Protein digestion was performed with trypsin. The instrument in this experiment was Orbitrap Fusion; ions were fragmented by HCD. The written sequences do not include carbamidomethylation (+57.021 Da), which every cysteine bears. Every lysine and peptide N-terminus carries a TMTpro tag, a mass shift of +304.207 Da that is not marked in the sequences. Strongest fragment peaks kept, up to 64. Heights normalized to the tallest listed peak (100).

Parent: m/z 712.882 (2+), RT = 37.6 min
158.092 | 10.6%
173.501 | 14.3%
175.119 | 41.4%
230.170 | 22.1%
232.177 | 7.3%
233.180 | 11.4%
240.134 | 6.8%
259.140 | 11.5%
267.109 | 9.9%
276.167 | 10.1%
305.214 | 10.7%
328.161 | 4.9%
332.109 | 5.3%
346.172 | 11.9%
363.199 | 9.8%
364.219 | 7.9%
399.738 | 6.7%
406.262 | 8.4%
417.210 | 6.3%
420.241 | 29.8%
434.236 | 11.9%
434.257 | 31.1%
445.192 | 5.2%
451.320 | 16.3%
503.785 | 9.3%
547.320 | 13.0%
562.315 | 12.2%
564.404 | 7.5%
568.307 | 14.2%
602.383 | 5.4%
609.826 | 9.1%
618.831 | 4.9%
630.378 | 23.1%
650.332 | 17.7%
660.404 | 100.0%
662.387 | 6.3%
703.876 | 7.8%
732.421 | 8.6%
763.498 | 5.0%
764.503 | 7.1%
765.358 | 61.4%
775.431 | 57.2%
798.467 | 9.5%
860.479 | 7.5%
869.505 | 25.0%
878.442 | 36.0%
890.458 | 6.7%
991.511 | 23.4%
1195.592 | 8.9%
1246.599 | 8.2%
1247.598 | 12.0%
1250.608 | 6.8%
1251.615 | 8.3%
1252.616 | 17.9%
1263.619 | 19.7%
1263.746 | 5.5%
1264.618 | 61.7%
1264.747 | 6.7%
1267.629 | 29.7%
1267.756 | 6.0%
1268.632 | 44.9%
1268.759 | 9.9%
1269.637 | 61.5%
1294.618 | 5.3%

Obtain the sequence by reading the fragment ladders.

The precursor is at m/z 712.882, its charge is 2+, and its neutral mass is 1423.749 Da.

y ions: C-terminus first, starting mass water plus a proton (19.018):
y1 175.119: +156.101 = R
y2 276.167: +101.048 = T
y3 363.199: +87.032 = S
y4 434.236: +71.037 = A
y5 547.320: +113.084 = L/I
y6 660.404: +113.084 = L/I
y7 775.431: +115.027 = D
y8 890.458: +115.027 = D
From the last y ion to the intact peptide (MH+): 534.30 = possibly E + T, or M + V, after taking off the terminal +304.21 (order not shown)

From a start of one proton (1.007), the b ions read from the N-terminal end:
b1 434.257: +433.250 = E with the terminal +304.21
b3 650.332: +216.075 = possibly D + T, or E + S (order not shown)
b4 765.358: +115.026 = D
b5 878.442: +113.084 = L/I

From b 434.257, y 890.458 and the neutral mass: 101.05 = T

The sequence assigned to this spectrum is ETDDILASTR, and its computed mass is 1423.748 Da. These steps cannot tell L from I.

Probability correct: 99%
Peaks accounted for: 175.119 y1; 276.167 y2; 363.199 y3; 434.236 y4; 547.320 y5; 660.404 y6; 775.431 y7; 890.458 y8; 434.257 b1; 650.332 b3; 765.358 b4; 878.442 b5; 158.092 y1-NH3; 259.140 y2-NH3; 346.172 y3-NH3; 417.210 y4-NH3; 406.262 a1; 703.876 precursor-H2O++; 332.109 TDD internal; 445.192 TDDI internal; 305.214 whole tag